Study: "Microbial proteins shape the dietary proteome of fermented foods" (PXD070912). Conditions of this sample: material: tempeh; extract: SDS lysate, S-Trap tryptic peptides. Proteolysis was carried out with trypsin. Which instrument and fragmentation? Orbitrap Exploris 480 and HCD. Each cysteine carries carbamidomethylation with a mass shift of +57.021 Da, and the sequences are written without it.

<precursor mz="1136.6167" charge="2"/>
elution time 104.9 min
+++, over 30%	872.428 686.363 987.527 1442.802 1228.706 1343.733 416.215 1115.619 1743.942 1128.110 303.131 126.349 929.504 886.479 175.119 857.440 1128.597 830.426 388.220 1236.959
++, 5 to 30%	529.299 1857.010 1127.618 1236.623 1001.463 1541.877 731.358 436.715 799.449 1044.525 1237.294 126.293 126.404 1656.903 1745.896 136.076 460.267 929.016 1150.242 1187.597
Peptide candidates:
1) TSNILSDVVDLKTSLPEWVR 0.99
Mods: none | Elemental formula: C101H166N26O33 | Monoisotopic mass: 2271.2111 Da | Matched intensity: 70% | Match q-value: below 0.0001 | Order not shown by the fragments: T1-N3, P16-E17, W18-V19
Assignments: {"y1": 175.119, "y3": 460.267, "y5": 686.363, "y6": 799.449, "y7": 886.479, "y8": 987.527, "y9": 1115.619, "y10": 1228.706, "y11": 1343.733, "y12": 1442.802, "y13": 1541.877, "y14": 1656.903, "y15": 1743.942, "y16": 1857.010, "y16^2": 929.016, "b3": 303.131, "b4": 416.215, "b5": 529.299, "b7": 731.358, "b8": 830.426, "b9": 929.504, "b10": 1044.525, "a4": 388.220, "parent-18^2": 1127.618, "parent-17^2": 1128.110}